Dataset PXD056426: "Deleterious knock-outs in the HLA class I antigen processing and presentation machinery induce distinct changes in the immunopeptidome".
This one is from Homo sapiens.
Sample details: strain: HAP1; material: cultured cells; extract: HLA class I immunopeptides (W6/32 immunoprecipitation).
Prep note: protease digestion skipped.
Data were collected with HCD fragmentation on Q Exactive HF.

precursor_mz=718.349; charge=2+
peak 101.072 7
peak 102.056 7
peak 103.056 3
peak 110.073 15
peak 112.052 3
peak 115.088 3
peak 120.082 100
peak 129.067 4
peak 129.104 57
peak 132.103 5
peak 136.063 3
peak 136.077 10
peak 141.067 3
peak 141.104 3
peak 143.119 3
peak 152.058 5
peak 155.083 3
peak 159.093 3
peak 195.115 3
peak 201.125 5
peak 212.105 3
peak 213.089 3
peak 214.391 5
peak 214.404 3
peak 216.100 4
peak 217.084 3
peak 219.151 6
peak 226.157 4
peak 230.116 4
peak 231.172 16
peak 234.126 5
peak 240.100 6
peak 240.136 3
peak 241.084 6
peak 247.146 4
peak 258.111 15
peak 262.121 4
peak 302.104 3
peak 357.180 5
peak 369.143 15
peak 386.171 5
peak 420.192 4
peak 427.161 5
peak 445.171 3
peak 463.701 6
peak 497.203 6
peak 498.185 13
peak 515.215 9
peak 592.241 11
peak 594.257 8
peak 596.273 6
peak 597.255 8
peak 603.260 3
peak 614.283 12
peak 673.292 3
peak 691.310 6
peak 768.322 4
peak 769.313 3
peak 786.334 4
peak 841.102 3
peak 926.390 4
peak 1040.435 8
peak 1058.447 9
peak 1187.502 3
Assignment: QEQEVGDGTNFVL
How sure: 99%
PTMs: none; Chemical formula: C61H94N16O24; Share of listed intensity explained: 60%; Backbone bonds with an ion: 8 of 12; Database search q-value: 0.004; Precursor neutral mass: 1434.683 Da
Fragment annotation:
| m/z | ion |
|---|---|
| 101.072 | a(1) |
| 102.056 | imm E |
| 120.082 | imm F |
| 132.103 | y(1) |
| 216.100 | int. TN |
| 219.151 | int. FV-28 |
| 230.116 | a(2) |
| 231.172 | y(2) |
| 234.126 | int. NF-28 |
| 240.100 | b(2)-18 |
| 241.084 | b(2)-17 |
| 247.146 | int. FV |
| 258.111 | b(2) |
| 262.121 | int. NF |
| 357.180 | int. QEV |
| 369.143 | b(3)-17 |
| 386.171 | b(3) |
| 420.192 | int. GTNF |
| 497.203 | b(4)-18 |
| 498.185 | b(4)-17 |
| 515.215 | b(4) |
| 596.273 | b(5)-18 |
| 597.255 | b(5)-17 |
| 614.283 | b(5) |
| 768.322 | b(7)-18 |
| 769.313 | b(7)-17 |
| 786.334 | b(7) |
| 926.390 | b(9)-18 |
| 1040.435 | b(10)-18 |
| 1058.447 | b(10) |
| 1187.502 | b(11)-18 |